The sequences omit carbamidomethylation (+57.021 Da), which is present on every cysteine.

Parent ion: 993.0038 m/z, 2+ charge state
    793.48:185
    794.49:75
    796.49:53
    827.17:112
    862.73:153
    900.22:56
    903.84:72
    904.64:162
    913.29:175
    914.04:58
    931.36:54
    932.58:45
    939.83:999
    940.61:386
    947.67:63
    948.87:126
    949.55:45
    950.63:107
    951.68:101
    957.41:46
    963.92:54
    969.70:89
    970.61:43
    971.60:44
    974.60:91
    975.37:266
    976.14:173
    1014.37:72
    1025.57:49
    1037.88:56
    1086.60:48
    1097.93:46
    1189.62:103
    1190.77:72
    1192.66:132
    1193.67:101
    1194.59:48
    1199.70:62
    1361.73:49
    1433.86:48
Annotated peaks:
793.48,b8+
794.49,b8+ isotope
796.49,y9+
1189.62,b11+
1190.77,b11+ isotope
1192.66,y12+
1193.67,y12+ isotope
1361.73,b13+
What it could be:
- LYALAGGFPLWTAAGYATAA	tentative, 60%

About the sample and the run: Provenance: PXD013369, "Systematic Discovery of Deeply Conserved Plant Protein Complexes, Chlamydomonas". The analysed material came from Chlamydomonas reinhardtii. The peptides come from proteins digested with trypsin. The fragment scans are low resolution (about ±0.5 m/z).